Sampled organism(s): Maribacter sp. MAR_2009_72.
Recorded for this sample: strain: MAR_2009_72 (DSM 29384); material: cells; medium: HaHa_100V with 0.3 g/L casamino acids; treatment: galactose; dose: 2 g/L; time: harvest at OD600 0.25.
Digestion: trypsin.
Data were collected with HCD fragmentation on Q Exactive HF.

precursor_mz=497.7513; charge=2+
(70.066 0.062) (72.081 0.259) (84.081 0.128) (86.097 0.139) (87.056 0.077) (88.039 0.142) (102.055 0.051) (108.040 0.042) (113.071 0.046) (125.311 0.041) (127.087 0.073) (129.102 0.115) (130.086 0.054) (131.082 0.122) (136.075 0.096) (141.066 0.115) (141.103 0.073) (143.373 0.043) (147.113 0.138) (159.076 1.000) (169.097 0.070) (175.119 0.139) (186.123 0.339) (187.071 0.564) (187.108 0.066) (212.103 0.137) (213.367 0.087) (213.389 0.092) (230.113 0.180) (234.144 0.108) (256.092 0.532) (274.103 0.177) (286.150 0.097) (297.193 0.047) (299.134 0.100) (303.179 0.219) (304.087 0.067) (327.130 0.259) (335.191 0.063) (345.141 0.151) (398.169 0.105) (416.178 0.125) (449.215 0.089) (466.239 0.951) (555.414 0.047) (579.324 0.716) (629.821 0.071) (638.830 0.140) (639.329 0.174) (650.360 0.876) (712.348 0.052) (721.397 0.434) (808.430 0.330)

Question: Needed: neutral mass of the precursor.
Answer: That works out to 993.488 Da: (m/z − 1.00728) × 2.

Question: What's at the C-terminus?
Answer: R, that is, arginine.

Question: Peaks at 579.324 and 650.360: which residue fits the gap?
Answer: Gap of 71.036 observed, consistent with residue mass 71.037 for alanine (A).

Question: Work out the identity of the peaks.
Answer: 175.119 y1 +R, 303.179 y3 +GA, 466.239 y4 +Y, 579.324 y5 +I, 650.360 y6 +A, 721.397 y7 +A, 808.430 y8 +S, 187.071 b2 +DA, 274.103 b3 +S, 345.141 b4 +A, 416.178 b5 +A, 286.150 y3-NH3, 449.215 y4-NH3, 256.092 b3-H2O, 327.130 b4-H2O, 398.169 b5-H2O, 88.039 a1, 159.076 a2, 212.103 int(ASA-H2O), 230.113 int(ASA), 86.097 immonium L/I, 136.075 immonium Y

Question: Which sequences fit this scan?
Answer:
- DASAAIYGAR: 0.99